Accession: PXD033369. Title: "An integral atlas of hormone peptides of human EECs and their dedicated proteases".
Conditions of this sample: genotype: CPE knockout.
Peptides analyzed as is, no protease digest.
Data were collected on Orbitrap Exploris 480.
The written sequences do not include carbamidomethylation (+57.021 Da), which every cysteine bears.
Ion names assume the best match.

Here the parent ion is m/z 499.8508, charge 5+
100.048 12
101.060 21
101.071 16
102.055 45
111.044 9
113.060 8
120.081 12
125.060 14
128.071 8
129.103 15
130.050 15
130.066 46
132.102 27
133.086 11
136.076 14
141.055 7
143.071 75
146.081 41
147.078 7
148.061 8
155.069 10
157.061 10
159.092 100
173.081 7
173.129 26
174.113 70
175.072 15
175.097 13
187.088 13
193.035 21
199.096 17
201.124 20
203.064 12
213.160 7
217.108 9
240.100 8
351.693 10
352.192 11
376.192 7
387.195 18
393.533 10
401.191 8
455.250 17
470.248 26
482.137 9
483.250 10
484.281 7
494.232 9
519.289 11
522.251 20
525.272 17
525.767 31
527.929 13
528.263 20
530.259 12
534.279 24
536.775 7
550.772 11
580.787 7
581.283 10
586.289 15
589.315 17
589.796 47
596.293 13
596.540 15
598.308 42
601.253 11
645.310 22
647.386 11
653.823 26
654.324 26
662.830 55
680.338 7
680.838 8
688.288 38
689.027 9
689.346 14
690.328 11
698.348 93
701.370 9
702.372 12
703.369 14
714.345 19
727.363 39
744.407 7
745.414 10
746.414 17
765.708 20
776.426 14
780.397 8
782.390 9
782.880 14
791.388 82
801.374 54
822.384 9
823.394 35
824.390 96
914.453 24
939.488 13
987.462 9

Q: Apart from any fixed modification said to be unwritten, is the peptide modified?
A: None.

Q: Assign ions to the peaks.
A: {"imm(Q)": 101.071, "imm(E)": 102.055, "y1-H2O": 129.103, "imm(Y)": 136.076, "imm(W)": 159.092, "a2": 173.129, "b2": 201.124, "int(VI)": 213.160, "b7++": 401.191, "y7++": 470.248, "y4": 519.289, "y8-H2O++": 525.272, "y8-NH3++": 525.767, "y12+++": 527.929, "y12+++ isotope": 528.263, "y8++": 534.279, "b9++": 550.772, "b10++": 586.289, "y9-NH3++": 589.796, "y9++": 598.308, "y5": 647.386, "y10-H2O++": 653.823, "y10-H2O++ isotope": 654.324, "y10++": 662.830, "y16+++": 689.027, "y11-H2O++": 689.346, "y11++": 698.348, "y17+++": 727.363, "y18+++": 765.708, "y6": 776.426, "y12-H2O++": 782.390, "y12-NH3++": 782.880, "y12++": 791.388, "b7": 801.374, "b8": 914.453, "y7": 939.488}

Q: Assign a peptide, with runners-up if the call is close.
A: {"LSDDDRVIWAEQQYEKERSK": "99%"}

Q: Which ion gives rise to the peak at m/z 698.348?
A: The identity of the m/z 698.348 peak is y11++: the last 11 residues (AEQQYEKERSK), charge 2+.

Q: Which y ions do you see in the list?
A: y4, y5, y6, y7, y8, y9, y10, y11, y12, y16, y17 and y18.